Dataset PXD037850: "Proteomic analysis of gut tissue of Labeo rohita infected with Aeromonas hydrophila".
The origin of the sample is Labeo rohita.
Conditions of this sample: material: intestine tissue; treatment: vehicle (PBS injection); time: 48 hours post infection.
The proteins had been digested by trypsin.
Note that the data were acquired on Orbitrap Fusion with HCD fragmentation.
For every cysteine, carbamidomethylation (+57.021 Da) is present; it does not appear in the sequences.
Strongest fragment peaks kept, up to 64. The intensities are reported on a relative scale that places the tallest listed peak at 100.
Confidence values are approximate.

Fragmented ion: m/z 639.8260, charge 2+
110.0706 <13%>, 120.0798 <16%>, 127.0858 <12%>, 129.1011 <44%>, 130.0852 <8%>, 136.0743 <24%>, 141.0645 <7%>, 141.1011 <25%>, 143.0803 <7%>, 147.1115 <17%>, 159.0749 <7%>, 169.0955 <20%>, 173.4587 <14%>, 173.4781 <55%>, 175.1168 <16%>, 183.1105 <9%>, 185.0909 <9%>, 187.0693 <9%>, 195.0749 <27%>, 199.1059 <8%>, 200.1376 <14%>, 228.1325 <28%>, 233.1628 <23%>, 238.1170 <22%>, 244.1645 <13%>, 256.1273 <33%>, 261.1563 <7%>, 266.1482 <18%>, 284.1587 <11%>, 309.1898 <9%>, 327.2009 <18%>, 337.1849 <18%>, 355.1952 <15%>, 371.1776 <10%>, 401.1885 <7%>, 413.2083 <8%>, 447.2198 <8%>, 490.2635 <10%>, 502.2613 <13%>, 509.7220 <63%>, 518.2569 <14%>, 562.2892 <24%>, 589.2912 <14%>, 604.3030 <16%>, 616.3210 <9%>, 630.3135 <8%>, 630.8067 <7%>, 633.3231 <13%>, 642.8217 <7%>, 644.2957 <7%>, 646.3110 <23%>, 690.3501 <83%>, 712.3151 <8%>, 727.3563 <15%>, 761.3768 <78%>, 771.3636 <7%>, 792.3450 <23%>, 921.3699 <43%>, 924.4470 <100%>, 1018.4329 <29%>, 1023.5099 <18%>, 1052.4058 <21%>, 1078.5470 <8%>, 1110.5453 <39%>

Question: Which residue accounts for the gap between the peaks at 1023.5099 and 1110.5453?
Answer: The interval measures 87.0354 and matches serine (S), residue mass 87.0320.

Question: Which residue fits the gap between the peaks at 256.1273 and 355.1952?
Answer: The interval measures 99.0679 and matches valine (V), residue mass 99.0684.

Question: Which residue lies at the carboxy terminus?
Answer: R = arginine.

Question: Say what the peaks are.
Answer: 175.1168 y1 +R | 562.2892 y6 | 633.3231 y7 +A | 690.3501 y8 +G | 761.3768 y9 +A | 924.4470 y10 +Y | 1023.5099 y11 +V | 1110.5453 y12 +S | 604.3030 y13^2 +P | 169.0955 b2 +AP | 256.1273 b3 +S | 355.1952 b4 +V | 518.2569 b5 +Y | 589.2912 b6 +A | 646.3110 b7 +G | 238.1170 b3-H2O | 337.1849 b4-H2O | 141.1011 a2 | 228.1325 a3 | 327.2009 a4 | 490.2635 a5 | 630.8067 prec-H2O^2 | 185.0909 PS internal | 266.1482 PSV-H2O internal | 284.1587 PSV internal | 447.2198 PSVY internal | 136.0743 immonium Y

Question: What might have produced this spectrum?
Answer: APSVYAGAGGSSVR (very strong, 99%)

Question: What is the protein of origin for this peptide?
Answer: Type I cytoskeletal 13-like protein (ROHU_009621, A0A498LNF1), residues 41 to 54; it is shared, with other genes numbering 3.

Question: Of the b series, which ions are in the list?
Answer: b2, b3, b4, b5, b6 and b7.